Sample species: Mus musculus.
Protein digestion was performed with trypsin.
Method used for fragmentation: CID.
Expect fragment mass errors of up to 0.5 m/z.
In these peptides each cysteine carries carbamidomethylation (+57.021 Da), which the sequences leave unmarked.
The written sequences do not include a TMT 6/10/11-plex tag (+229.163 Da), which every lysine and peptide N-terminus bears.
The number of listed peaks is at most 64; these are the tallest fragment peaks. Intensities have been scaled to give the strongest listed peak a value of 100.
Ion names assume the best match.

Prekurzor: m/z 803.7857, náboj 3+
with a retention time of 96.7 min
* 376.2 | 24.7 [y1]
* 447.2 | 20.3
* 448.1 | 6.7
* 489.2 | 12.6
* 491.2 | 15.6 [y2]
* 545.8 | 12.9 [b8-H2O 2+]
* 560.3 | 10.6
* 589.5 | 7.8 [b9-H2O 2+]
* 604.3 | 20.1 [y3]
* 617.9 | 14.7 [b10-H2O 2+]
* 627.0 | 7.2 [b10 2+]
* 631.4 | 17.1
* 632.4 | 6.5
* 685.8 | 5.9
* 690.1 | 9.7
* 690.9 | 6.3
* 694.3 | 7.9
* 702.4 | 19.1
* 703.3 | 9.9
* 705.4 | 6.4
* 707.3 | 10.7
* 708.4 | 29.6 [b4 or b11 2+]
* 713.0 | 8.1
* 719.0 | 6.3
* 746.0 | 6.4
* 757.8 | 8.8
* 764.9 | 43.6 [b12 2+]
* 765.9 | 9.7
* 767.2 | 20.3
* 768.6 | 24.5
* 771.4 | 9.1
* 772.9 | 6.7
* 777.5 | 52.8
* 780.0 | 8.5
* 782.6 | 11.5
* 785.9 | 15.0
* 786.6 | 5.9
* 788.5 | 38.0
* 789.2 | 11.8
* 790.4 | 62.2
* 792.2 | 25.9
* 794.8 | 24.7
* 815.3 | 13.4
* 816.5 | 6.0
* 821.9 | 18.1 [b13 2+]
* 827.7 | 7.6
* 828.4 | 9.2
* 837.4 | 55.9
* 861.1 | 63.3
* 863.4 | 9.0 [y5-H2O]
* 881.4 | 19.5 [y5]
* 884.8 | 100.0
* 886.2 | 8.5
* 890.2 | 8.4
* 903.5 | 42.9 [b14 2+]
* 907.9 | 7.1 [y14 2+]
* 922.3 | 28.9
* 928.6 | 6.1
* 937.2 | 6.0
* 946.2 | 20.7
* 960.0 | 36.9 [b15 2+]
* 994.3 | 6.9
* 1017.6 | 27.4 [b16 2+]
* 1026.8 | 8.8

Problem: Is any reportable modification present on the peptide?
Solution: No, none.

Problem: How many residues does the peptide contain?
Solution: It contains 17 residues.

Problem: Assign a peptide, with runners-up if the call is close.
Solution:
1. DHLLSISLSGYINYLDK | very strong

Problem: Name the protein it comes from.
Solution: WD repeat-containing protein 1 (Wdr1, O88342), residues 290 to 306.

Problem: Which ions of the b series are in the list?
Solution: b10, b12, b13, b14, b15 and b16.

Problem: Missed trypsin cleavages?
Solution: No missed sites.